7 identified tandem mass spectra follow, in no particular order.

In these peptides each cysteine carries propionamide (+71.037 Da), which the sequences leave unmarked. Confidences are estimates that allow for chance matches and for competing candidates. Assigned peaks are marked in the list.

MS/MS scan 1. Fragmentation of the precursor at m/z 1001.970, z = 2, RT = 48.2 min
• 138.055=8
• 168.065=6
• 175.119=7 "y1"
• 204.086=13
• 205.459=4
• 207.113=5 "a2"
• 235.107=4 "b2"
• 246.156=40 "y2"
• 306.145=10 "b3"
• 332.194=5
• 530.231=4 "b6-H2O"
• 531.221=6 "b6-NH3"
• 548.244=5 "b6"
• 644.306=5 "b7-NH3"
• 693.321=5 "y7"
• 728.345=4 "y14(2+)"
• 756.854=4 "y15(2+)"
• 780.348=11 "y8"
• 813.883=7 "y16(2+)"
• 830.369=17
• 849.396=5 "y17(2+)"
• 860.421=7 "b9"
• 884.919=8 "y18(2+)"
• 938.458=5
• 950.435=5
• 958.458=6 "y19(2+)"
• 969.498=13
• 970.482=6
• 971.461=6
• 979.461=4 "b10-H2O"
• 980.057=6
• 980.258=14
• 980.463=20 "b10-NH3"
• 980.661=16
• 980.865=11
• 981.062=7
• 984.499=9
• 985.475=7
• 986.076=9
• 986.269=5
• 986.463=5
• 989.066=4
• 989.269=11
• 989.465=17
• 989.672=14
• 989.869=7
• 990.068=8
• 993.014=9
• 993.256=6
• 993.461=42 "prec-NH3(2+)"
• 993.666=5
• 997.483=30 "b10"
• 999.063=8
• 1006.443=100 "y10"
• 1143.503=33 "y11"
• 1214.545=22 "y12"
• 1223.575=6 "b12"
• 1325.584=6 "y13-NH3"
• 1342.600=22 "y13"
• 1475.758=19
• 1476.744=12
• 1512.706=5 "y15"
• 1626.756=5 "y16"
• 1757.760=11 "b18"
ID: SFAANGIQAHPESSTGSDAR
Probability correct: 0.99

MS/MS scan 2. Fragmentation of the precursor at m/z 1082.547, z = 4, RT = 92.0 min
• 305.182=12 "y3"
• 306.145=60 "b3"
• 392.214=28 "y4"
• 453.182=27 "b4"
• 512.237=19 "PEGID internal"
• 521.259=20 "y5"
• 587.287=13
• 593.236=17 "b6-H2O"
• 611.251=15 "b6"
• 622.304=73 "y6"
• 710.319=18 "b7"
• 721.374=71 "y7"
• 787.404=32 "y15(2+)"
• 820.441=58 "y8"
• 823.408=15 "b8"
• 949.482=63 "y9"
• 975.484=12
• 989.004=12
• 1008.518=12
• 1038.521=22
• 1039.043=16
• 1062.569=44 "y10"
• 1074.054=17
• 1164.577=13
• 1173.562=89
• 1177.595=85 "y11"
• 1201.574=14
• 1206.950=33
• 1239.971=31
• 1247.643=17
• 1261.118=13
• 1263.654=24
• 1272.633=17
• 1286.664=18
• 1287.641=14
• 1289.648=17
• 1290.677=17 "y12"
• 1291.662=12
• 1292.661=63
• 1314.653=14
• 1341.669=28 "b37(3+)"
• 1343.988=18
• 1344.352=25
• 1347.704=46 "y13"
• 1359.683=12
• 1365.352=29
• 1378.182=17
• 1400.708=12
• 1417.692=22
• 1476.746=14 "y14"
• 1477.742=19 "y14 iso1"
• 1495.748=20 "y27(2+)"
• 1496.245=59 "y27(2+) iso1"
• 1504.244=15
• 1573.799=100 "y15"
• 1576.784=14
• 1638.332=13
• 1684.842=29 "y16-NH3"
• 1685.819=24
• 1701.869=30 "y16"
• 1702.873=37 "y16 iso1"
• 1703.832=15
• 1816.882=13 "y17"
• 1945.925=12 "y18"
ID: SFAM[Oxidation]SAVITEGVKPTLSELEKFEDQPEGIDLEVVTESTGK
Probability correct: 0.99

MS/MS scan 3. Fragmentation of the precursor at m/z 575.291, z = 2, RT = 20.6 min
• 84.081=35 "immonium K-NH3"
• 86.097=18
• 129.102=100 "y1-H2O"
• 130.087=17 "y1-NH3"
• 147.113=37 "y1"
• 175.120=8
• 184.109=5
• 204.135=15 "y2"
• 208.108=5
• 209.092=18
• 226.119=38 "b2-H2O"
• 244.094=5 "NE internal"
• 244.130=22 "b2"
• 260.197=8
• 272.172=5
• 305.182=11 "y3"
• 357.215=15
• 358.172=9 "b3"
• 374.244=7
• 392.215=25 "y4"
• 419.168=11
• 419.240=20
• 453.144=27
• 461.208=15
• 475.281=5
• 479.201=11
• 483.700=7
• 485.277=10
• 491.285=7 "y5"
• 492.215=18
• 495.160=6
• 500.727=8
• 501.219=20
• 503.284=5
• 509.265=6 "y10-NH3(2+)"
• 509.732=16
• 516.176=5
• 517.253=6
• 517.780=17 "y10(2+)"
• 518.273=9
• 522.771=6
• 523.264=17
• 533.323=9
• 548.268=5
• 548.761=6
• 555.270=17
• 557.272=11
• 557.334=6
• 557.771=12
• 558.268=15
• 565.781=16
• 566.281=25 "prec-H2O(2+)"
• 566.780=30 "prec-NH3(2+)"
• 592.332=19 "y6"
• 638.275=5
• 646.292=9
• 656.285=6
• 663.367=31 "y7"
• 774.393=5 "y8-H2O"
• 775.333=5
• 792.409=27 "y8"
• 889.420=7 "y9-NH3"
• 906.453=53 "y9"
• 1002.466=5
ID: DKNEATVSTGK
Probability correct: 0.99

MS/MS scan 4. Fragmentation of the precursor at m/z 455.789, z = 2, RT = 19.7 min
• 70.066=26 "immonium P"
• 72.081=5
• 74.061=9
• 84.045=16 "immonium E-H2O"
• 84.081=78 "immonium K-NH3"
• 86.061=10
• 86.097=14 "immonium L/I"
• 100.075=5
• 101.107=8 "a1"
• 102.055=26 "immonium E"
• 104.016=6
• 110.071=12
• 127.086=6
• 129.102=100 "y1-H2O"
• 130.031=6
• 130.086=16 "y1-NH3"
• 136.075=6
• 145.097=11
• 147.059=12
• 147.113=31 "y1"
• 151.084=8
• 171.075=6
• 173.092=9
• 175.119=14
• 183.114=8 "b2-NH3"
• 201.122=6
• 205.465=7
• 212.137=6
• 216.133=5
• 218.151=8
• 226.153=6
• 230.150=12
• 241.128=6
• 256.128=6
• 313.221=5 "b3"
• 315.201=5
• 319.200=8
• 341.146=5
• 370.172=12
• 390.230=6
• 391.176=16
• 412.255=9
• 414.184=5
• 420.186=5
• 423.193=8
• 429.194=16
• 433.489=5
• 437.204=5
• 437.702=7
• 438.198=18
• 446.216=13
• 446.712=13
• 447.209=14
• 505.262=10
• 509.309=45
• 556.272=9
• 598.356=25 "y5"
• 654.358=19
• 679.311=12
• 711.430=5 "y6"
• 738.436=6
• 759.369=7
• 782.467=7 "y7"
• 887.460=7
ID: KALPPEKK
Probability correct: 0.98

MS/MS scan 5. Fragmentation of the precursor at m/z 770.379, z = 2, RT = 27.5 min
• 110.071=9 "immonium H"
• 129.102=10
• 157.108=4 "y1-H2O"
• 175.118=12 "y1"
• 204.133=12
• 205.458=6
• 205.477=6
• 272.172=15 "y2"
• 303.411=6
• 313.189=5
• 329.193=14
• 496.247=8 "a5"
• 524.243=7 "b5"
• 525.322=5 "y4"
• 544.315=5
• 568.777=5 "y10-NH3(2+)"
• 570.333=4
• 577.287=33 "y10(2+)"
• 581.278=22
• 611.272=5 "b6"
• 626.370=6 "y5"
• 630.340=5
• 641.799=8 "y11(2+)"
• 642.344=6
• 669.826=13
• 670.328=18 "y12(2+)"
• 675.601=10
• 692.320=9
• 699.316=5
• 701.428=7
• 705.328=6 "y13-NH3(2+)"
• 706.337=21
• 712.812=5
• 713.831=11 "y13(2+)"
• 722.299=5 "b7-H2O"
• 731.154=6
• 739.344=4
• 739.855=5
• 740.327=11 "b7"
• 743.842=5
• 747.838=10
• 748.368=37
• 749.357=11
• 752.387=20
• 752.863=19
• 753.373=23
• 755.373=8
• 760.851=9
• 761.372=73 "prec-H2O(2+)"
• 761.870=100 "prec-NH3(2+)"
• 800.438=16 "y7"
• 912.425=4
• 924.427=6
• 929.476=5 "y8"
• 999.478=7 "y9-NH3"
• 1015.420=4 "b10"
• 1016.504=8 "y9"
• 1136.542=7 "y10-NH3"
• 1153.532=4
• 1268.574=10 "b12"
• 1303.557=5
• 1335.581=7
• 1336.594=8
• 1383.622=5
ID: LSGEHSESSTPRPR
Probability correct: 0.99

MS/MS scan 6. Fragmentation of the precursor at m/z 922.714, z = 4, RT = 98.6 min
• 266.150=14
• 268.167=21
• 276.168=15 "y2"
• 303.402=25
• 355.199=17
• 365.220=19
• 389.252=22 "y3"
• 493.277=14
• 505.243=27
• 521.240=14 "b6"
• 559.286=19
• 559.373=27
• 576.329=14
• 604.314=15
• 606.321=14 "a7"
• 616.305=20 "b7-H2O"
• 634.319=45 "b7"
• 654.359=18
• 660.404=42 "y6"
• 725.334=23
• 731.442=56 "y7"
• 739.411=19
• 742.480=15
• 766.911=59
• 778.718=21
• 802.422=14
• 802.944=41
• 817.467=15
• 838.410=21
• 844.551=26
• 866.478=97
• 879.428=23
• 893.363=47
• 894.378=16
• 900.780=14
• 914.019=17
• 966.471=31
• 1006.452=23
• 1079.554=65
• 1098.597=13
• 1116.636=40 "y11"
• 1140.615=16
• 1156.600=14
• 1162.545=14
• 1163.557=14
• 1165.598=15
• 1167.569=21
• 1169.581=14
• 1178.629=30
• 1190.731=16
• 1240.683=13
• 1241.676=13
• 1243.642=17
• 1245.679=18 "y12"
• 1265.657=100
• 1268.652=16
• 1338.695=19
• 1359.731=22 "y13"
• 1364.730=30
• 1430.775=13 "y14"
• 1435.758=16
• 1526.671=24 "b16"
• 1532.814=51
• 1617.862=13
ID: YGSAAALPSNSFTSGDIVGLYDAANEGSQLATGILTR
Probability correct: 0.90

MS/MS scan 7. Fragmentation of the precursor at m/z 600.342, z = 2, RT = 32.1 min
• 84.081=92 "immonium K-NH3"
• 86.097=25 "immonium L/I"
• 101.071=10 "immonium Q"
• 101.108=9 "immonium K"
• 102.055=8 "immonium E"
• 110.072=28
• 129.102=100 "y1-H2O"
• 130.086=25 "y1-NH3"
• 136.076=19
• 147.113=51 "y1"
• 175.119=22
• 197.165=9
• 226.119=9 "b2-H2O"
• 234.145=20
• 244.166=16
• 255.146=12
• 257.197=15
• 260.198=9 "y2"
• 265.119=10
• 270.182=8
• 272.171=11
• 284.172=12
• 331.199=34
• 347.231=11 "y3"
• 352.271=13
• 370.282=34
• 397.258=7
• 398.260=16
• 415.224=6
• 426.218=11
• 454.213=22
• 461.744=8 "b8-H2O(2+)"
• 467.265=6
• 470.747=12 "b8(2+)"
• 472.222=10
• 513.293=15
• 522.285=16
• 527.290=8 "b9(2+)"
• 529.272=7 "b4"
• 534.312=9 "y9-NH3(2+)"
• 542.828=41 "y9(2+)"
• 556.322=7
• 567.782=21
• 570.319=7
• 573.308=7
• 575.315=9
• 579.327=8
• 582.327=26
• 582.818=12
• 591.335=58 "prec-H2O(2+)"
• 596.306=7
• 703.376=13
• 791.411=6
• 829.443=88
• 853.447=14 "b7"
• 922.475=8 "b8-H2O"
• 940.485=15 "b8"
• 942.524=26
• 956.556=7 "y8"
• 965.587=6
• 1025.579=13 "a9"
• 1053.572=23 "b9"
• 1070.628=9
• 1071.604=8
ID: DKERPVQSLK
Probability correct: 0.99

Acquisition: The biological material was derived from Homo sapiens. Recorded for this sample: material: anti-Flag immunoprecipitate from whole-cell lysate; extract: Flag affinity pull-down, SDS-PAGE gel bands. The protease here was trypsin. Instrument = Q Exactive HF; fragmentation = HCD.